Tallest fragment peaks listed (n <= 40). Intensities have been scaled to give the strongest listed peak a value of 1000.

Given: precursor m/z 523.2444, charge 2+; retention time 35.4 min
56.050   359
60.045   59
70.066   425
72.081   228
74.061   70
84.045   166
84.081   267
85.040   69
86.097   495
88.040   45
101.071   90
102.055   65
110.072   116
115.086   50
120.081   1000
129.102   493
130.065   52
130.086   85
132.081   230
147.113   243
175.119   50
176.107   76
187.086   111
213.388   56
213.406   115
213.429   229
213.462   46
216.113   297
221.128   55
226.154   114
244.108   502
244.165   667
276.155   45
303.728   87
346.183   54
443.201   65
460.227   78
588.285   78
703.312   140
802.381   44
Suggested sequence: GWVDQNGNR
Probability correct: 99%
Mods: none
Chemical formula: C43H64N16O15
Monoisotopic mass: 1044.4737 Da
Observed mass: 1044.474 Da
Order taken from the database: G1-W2, G7-N8
Fragment ions:
| m/z | ion |
|---|---|
| 175.12 | y1 |
| 346.18 | y3 |
| 460.23 | y4 |
| 588.29 | y5 |
| 703.31 | y6 |
| 802.38 | y7 |
| 244.11 | b2 |
| 443.20 | y4-17 |
| 216.11 | a2 |
| 72.08 | imm. V |
| 84.05 | imm. Q-17 |
| 88.04 | imm. D |
| 101.07 | imm. Q |

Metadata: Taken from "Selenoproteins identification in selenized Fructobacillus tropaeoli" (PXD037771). The sample derives from Fructobacillus tropaeoli. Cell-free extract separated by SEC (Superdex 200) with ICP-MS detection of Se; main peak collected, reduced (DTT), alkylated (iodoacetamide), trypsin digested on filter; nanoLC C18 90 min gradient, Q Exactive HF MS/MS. Enzyme used for proteolysis: trypsin. The spectra come from Q Exactive HF, and fragmentation was by HCD.